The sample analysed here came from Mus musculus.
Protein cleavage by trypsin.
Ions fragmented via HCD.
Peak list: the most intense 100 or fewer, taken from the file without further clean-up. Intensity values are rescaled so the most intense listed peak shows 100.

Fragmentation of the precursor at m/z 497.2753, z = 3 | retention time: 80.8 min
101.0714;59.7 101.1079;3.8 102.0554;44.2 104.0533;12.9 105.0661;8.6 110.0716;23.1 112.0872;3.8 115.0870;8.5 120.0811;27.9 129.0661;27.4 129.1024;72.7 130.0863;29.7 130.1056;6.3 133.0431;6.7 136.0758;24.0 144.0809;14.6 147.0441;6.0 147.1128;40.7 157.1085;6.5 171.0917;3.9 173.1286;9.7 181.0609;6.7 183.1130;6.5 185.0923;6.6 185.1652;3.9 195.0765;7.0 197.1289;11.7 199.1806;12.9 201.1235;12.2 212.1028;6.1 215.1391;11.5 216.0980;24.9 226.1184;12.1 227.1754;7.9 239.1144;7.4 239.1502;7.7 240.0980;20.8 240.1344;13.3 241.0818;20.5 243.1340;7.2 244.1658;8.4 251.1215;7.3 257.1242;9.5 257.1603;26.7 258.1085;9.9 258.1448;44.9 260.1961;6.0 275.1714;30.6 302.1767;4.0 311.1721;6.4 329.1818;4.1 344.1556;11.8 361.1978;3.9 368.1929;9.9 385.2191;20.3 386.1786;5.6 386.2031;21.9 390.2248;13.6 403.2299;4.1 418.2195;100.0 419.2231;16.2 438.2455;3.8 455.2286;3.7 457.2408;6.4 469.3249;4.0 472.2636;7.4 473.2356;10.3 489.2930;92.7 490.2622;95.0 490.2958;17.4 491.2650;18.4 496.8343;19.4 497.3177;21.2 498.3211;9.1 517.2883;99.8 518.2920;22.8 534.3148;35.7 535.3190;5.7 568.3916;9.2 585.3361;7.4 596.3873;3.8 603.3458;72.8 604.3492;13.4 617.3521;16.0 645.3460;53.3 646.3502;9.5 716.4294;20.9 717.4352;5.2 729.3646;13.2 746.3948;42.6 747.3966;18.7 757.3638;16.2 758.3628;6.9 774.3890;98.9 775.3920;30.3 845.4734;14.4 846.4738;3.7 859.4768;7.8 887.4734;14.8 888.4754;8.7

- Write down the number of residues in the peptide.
  The peptide has 13 residues.

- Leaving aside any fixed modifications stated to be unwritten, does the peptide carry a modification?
  No, none.

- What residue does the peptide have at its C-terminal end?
  Lysine, written K.

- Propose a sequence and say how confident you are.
  RFGGVQELLSQQK
Certainty: 0.99

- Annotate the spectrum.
  b4 at 418.2195, b5 at 517.2883, b7 at 774.3890, y4 at 490.2622, a5 at 489.2930, y5 at 603.3458, y1-H2O at 129.1024, imm Q at 101.0714, b6 at 645.3460, y2-NH3 at 258.1448, imm E at 102.0554, a7 at 746.3948, y1 at 147.1128, y2 at 275.1714, b7 iso1 at 775.3920, y1-NH3 at 130.0863, imm F at 120.0811, y2-H2O at 257.1603, int(SQ) at 216.0980, b5 iso1 at 518.2920, y3-NH3 at 386.2031, y6 at 716.4294, int(QE-H2O) at 240.0980, y3-H2O at 385.2191, a7 iso1 at 747.3966, y4 iso1 at 491.2650, a5 iso1 at 490.2958, b4 iso1 at 419.2231, b7-NH3 at 757.3638, a6 at 617.3521, b8 at 887.4734, b2-NH3^2 at 144.0809, y7 at 845.4734, a4 at 390.2248, y5 iso1 at 604.3492, int(LL-CO) at 199.1806, int(LS) at 201.1235, int(SQQ) at 344.1556, int(EL-CO) at 215.1391, y4-NH3 at 473.2356, int(QE) at 258.1085, int(LS-CO) at 173.1286, int(QQ) at 257.1242, b6 iso1 at 646.3502, b8 iso1 at 888.4754, int(LL) at 227.1754, a8 at 859.4768, y5-H2O at 585.3361, int(EL) at 243.1340, b7-NH3 iso1 at 758.3628, int(LS-H2O) at 183.1130, int(LSQ-H2O) at 311.1721, int(LSQQ) at 457.2408, y1-H2O iso1 at 130.1056, y6 iso1 at 717.4352, int(LSQ) at 329.1818, y3 at 403.2299, y5^2 at 302.1767, b3 at 361.1978, imm K at 101.1079, imm R-NH3 at 112.0872, y7 iso1 at 846.4738